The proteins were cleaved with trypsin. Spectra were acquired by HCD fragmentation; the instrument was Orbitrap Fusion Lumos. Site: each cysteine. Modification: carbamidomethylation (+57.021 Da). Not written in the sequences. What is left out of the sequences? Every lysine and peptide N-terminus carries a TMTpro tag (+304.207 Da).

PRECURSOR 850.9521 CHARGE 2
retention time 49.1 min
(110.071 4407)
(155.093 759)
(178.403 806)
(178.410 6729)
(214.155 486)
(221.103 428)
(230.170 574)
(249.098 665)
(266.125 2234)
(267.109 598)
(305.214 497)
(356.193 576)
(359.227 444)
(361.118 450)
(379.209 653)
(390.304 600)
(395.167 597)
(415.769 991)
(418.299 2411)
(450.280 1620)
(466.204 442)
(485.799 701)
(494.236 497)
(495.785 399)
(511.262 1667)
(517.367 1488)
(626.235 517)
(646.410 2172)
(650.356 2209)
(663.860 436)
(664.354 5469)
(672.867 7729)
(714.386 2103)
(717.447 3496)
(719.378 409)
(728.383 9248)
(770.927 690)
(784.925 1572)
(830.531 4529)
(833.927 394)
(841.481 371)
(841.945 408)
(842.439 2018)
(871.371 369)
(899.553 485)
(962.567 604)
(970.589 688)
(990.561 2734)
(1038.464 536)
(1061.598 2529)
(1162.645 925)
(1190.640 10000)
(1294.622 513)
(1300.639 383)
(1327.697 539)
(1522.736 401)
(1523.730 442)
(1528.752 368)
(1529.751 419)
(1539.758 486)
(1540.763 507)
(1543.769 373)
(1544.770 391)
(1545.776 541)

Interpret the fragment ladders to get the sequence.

The precursor sits at m/z 850.9521 with charge 2+, so the neutral mass is 1699.890 Da.

With a proton (1.007) as the starting point, the b ladder from the N-terminus reads:
b1 418.299: +417.292 = L/I with the terminal +304.21
b2 517.367: +99.068 = V
b3 646.410: +129.043 = E
b4 717.447: +71.037 = A
b5 830.531: +113.084 = L/I
b6 990.561: +160.030 = C(+57.02)
b7 1061.598: +71.037 = A
b8 1190.640: +129.042 = E
b9 1327.697: +137.057 = H
Mass difference, last b ion to MH+ minus H2O: 355.19 = a gap, left open

That gives LVEALCAEH[355.19 Da]; these steps do not settle the rest. Read L as L or I.

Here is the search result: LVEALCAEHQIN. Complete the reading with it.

355.19 Da is QIN, whose residues add up to 355.186.
Its calculated mass is 1699.889 Da, and the precursor gives 1699.890.

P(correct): 99%
Matched peaks:
110.071,imm(H)
249.098,internal-EH-H2O
266.125,internal-HQ
267.109,internal-EH
305.214,cleaved tag
356.193,y3-H2O+
361.118,internal-CAE
379.209,internal-HQI
390.304,a1+
395.167,internal-EHQ
418.299,b1+
466.204,internal-AEHQ
494.236,y4-NH3+
511.262,y4+
517.367,b2+
646.410,b3+
664.354,b9++
717.447,b4+
719.378,b10-H2O++
728.383,b10++
784.925,b11++
830.531,b5+
841.945,precursor-H2O++
842.439,precursor-NH3++
871.371,y7+
962.567,a6+
990.561,b6+
1038.464,y9-NH3+
1061.598,b7+
1162.645,a8+
1190.640,b8+
1327.697,b9+